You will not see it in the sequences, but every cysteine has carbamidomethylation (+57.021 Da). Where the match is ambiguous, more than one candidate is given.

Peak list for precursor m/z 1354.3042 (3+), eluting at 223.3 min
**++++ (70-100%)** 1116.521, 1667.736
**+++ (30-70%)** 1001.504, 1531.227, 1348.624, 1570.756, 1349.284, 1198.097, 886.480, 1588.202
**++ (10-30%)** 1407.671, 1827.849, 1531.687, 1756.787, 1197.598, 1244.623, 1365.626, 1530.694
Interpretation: VREMIEEMASAYQEPEQVIAWYYKN(+0.98)DQQLNEVR, probability 90%
Mods: deamidation on N25; Elemental formula: C178H270N46O59S2; Precursor error: -1.8 ppm; Explained intensity: 80%; Bond coverage: 8 of 32; Protein's organism: Pseudomonas putida
Labelled peaks: 1116.521: y9, 1667.736: b14, 1001.504: y8, 1348.624: precursor-NH3+++, 1570.756: y12, 1198.097: y19++ M+1, 886.480: y7, 1588.202: b26++, 1407.671: y11, 1827.849: y14, 1197.598: y19++, 1244.623: y10, 1530.694: b25++

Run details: Sample organism: Pseudomonas putida KT2440. Sample conditions: strain: PaW85 (KT2440 isogenic); material: whole cells; genotype: wild type; medium: M9 glucose + casamino acids; time: mid-log phase. The protease used was trypsin. The measurements were made on LTQ Orbitrap XL.